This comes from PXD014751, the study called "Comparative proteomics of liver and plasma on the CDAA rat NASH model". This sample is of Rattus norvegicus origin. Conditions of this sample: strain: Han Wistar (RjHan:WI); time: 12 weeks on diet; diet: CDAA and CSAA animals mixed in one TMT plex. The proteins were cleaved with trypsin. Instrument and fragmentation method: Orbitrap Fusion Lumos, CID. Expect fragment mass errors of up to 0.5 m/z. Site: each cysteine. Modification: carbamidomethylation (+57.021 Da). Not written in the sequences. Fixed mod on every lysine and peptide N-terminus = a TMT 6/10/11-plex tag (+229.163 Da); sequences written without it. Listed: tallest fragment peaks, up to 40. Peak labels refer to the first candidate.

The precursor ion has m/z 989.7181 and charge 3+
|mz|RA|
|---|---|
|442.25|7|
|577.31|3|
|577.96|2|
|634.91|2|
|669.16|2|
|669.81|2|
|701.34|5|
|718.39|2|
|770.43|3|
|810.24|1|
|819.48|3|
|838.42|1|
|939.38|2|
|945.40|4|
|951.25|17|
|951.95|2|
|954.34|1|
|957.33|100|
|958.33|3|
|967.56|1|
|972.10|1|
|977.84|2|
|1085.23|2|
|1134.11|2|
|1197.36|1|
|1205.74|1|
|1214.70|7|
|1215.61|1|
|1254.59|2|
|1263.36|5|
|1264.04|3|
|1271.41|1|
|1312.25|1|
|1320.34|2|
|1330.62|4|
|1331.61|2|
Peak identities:
y4 442.25
y11++ 577.31
y7 701.34
y13++ 718.39
y15-H3PO4++ 770.43
y15++ 819.48
b18-H3PO4++ 951.95
precursor-H3PO4+++ 957.33
b20++ 1134.11
b23-H3PO4++ 1214.70
b12 1330.62
b12 13C 1331.61
Proposed sequence: DSSSSSSSSSSDSDS(+79.97)DGEEHGSDIGPR
ID confidence: strong, 85%
Other possibilities: DSSSSSSSSSSDS(+79.97)DSDGEEHGSDIGPR [very weak, 10%]
The site of the modification is ambiguous.
Mods: phosphorylation on S15
Chemical formula: C106[13C]4H173N33[15N]O60P
Mass error: -1.6 ppm
Bond coverage: 5 of 26
Observed mass: 2966.132 Da